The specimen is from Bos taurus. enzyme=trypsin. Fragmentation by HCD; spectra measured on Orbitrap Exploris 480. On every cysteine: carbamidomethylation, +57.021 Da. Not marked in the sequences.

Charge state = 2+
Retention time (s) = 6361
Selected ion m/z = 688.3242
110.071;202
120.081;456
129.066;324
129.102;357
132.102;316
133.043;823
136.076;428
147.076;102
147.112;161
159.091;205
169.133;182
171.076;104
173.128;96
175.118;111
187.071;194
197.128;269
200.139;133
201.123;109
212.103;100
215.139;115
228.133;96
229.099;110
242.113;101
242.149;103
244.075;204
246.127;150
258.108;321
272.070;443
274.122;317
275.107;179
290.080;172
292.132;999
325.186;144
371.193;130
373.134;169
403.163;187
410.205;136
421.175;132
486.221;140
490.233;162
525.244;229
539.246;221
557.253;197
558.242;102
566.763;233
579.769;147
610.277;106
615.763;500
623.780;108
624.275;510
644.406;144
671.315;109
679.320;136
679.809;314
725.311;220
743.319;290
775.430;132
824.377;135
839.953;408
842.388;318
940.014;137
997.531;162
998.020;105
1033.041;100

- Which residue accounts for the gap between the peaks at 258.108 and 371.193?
  Gap: 113.085 | Match: leucine or isoleucine (L/I) | Residue mass: 113.084

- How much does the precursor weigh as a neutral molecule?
  It is 1374.634 Da, since (m/z − 1.00728) × 2 gives that value.

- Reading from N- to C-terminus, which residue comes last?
  L/I = leucine or isoleucine.

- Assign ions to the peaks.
  * 132.102 = y1
* 133.043 = immonium C(cam)
* 187.071 = b2
* 242.149 = internal GAL
* 258.108 = b3
* 274.122 = y2-H2O
* 292.132 = y2
* 371.193 = b4
* 373.134 = internal GEAD
* 403.163 = y3-H2O
* 410.205 = b5-H2O
* 421.175 = y3
* 539.246 = b6-H2O
* 557.253 = b6
* 610.277 = b7-H2O
* 679.320 = precursor-H2O(2+)
* 679.809 = precursor-NH3(2+)
* 725.311 = b8-H2O
* 743.319 = b8
* 824.377 = b9-H2O
* 842.388 = b9

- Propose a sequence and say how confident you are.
  EGALGEADVIECL, probability 0.99

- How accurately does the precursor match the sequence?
  By calculation the m/z is 688.3241, which means an error of +0.1 ppm.

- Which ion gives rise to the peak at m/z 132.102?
  At m/z 132.102: y1, corresponding to the last residue (L), charge 1+.